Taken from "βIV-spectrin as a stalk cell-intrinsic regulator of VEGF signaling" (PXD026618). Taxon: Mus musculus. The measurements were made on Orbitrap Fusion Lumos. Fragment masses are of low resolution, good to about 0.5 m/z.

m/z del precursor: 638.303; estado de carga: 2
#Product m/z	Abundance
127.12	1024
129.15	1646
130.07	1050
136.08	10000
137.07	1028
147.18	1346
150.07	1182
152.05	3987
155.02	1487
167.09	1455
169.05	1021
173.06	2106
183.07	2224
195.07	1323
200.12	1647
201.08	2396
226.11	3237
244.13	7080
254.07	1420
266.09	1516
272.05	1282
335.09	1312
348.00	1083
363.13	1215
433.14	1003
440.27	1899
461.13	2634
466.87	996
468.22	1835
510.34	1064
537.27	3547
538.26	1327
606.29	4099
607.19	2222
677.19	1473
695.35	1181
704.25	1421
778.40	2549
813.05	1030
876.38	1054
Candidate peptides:
1. EAAQTAPS(ph)PVPK, probability 98%
Source protein: G1/S-specific cyclin-D3 (Ccnd3, P30282)
Protein positions: 257-268
Observed mass: 1274.591 Da
Order not shown by the fragments: E1-A2, T5-A6, P7-S8, P9-P11
Interpreted peaks: 129.15 y1-H2O; 147.18 y1; 173.06 a2; 183.07 b2-H2O; 201.08 b2; 226.11 y2-H2O; 244.13 y2 or a3; 254.07 b3-H2O; 272.05 b3; 440.27 y4; 606.29 y6-H3PO4; 704.25 y6; 778.40 y8-H3PO4; 876.38 y8